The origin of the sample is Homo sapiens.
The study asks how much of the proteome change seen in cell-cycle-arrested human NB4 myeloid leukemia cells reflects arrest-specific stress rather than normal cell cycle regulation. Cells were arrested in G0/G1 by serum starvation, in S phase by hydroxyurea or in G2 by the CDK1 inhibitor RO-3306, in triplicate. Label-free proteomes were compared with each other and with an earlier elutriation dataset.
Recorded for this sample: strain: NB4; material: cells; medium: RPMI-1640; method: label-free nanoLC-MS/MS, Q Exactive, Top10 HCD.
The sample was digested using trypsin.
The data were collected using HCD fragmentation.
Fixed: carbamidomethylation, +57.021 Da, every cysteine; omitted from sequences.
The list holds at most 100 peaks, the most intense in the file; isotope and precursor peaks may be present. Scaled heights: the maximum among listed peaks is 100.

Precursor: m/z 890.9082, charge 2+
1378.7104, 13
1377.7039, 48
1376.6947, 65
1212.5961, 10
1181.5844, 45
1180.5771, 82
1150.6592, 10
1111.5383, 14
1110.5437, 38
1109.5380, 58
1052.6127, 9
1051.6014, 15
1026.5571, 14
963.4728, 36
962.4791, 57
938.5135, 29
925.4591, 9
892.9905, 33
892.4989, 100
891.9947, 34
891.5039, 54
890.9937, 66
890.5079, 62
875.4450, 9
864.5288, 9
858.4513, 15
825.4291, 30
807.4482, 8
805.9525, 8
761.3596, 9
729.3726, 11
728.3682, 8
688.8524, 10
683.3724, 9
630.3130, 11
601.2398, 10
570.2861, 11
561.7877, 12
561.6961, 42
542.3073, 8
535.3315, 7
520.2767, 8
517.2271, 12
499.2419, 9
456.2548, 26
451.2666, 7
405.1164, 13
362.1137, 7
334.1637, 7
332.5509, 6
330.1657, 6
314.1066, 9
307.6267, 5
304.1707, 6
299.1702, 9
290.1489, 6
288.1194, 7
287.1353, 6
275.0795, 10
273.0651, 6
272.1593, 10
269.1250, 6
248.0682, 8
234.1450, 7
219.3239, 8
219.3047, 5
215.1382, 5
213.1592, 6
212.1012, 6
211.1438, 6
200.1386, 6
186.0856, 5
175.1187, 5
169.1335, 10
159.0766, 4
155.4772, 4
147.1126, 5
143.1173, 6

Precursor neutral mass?
M = (m/z − 1.00728) × 2 = 1779.802 Da.

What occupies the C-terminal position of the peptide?
Arginine (R)

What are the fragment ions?
175.1187 -> y1 | 451.2666 -> y3 | 728.3682 -> y5 | 875.4450 -> y6 | 962.4791 -> y7 | 1109.5380 -> y8 | 1180.5771 -> y9 | 1376.6947 -> y11 | 688.8524 -> y11²⁺ | 405.1164 -> b3 | 601.2398 -> b5 | 273.0651 -> b2-H2O | 1110.5437 -> y8 13C | 1111.5383 -> y8 13C2 | 1181.5844 -> y9 13C | 1377.7039 -> y11 13C | 1378.7104 -> y11 13C2

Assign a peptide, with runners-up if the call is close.
* [Carbamyl]-SCNPVAFSFYNYLR 0.99

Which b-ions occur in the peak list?
b3 and b5.